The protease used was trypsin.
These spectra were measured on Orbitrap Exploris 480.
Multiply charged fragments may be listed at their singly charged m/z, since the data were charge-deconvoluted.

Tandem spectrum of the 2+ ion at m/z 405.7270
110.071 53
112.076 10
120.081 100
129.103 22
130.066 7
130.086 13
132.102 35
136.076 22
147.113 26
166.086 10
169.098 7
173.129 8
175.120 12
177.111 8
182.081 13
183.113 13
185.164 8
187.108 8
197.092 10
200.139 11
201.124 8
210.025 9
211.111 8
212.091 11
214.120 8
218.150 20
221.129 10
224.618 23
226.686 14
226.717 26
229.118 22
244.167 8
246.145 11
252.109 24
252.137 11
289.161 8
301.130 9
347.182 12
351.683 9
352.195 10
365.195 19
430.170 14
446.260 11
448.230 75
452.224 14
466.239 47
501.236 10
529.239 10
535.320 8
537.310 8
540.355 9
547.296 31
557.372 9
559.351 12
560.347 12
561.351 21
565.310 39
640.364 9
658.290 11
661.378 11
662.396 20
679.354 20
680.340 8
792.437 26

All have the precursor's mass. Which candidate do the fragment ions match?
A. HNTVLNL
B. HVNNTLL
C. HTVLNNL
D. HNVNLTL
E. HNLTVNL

E (HNLTVNL). Matched b and y ion counts: 7 for A, 2 for B, 4 for C, 4 for D and 9 for E.

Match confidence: 0.95
Peak annotations: {"110.071": "imm. H", "132.102": "y1", "224.618": "b4-H2O++", "229.118": "y2-NH3", "246.145": "y2", "252.109": "b2", "347.182": "b3-H2O", "365.195": "b3", "446.260": "y4", "448.230": "b4-H2O", "466.239": "b4", "547.296": "b5-H2O", "559.351": "y5", "565.310": "b5", "679.354": "b6"}